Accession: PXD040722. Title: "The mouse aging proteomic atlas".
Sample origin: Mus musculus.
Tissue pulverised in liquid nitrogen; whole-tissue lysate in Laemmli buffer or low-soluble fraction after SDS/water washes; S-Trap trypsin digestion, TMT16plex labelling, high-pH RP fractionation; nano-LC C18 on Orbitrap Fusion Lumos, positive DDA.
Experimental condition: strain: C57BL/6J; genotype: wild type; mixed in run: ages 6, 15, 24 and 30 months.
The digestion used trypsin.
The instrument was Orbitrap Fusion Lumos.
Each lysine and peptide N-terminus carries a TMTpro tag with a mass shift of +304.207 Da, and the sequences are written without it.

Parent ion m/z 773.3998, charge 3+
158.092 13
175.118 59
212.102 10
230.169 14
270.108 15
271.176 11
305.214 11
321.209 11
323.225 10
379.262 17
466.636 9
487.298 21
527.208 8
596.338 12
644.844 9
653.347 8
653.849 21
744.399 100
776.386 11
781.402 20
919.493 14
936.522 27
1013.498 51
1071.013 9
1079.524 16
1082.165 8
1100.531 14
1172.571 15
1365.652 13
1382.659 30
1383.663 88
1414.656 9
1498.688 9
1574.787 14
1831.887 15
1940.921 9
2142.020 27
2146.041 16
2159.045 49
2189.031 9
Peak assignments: 175.12 = y(1) | 487.30 = y(4) | 744.40 = y(7) | 1013.50 = y(10) | 1100.53 = y(11) | 1382.66 = y(14) | 936.52 = b(5) | 653.35 = b(9)(2+) | 1574.79 = b(12) | 1831.89 = b(15) | 158.09 = y(1)-NH3 | 271.18 = y(2)-NH3 | 919.49 = b(5)-NH3 | 212.10 = PN internal | 270.11 = PGD internal | 527.21 = PGDAGE internal | 305.21 = whole tag
First choice: GW(kyn)LRDPNASPGDAGEQAIR (0.35)
Observed mass: 2317.178 Da